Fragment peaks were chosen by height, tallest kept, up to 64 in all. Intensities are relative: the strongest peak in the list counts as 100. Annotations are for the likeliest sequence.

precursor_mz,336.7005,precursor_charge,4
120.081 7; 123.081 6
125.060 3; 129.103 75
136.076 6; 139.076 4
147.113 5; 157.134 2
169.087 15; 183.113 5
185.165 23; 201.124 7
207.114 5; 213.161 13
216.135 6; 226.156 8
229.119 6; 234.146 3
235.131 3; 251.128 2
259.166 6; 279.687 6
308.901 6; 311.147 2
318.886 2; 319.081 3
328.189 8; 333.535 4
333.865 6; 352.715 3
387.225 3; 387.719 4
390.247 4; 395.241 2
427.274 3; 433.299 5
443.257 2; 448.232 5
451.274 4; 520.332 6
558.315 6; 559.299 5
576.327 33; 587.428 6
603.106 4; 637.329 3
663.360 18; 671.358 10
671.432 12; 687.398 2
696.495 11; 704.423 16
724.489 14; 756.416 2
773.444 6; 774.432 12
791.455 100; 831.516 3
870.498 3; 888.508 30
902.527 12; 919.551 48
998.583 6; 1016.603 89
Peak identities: y1-H2O at 129.103, y1 at 147.113, a2 at 185.165, internal LD-CO at 201.124, b2 at 213.161, y2-H2O at 216.135, internal PK at 226.156, internal LD at 229.119, y2 at 234.146, b3 at 328.189, y5++ at 352.715, y6-H2O++ at 387.225, y6-NH3++ at 387.719, y3 at 390.247, y7-H2O++ at 451.274, y4-H2O at 558.315, y4-NH3 at 559.299, y4 at 576.327, y5-NH3 at 687.398, y5 at 704.423, y6-H2O at 773.444, y6-NH3 at 774.432, y6 at 791.455, y7-NH3 at 902.527, y7 at 919.551, y8 at 1016.603
Match: VLDPKSKWRSK, probability 99%
Molecular formula: C61H102N18O16
Monoisotopic mass: 1342.7721 Da
Precursor error: +0.6 ppm
Species: Homo sapiens
Observed mass: 1342.773 Da

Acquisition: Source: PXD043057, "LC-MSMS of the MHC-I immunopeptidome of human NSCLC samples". Sample from Homo sapiens. Experimental condition: material: lung tumor tissue; clinical group: non-small cell lung carcinoma; extract: MHC class I immunoprecipitation (W6/32), eluted peptides. Undigested sample; no protease applied. Mass spectrometer: orbitrap.